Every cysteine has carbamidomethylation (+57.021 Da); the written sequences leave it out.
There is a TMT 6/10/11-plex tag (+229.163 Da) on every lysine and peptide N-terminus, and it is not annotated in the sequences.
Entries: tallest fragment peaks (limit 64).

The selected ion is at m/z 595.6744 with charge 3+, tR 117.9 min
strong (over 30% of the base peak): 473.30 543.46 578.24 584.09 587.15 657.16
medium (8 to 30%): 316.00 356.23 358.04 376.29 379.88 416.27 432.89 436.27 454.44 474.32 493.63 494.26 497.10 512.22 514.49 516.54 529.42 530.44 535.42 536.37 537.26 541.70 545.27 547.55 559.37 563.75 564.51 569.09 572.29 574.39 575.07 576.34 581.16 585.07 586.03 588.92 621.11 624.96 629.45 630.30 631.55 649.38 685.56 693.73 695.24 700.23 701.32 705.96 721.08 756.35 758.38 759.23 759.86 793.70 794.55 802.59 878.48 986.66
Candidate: DTLAQLDVQVGQLR, very high
Modifications: only the fixed ones; Molecular formula: C74[13C]4H134N21[15N]O25; Backbone bonds with an ion: 8 of 13; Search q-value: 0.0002; Protein: Uncharacterized protein (PAPYR_341, A0ABQ8UZ97); Location: 479-492; Measured neutral mass: 1784.001 Da
Peak identities:
- y3, 416.27
- y4, 473.30
- y4 13C, 474.32
- y9++, 514.49
- b8++, 543.46
- b3, 559.37
- y5, 572.29
- y10++, 578.24
- b4, 630.30
- b10++, 657.16
- b11++, 685.56
- y13++, 721.08
- b5, 758.38
- b5 13C, 759.23

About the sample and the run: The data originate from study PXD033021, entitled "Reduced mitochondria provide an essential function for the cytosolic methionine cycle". Material from Paratrimastix pyriformis was analysed. Experimental condition: material: cells; tmt channels: differential centrifugation subcellular fractions (LOPIT). Digestion enzyme: trypsin. Spectra were acquired by CID fragmentation; the instrument was Orbitrap Fusion. Fragments were measured at unit resolution, so match them within 0.5 m/z.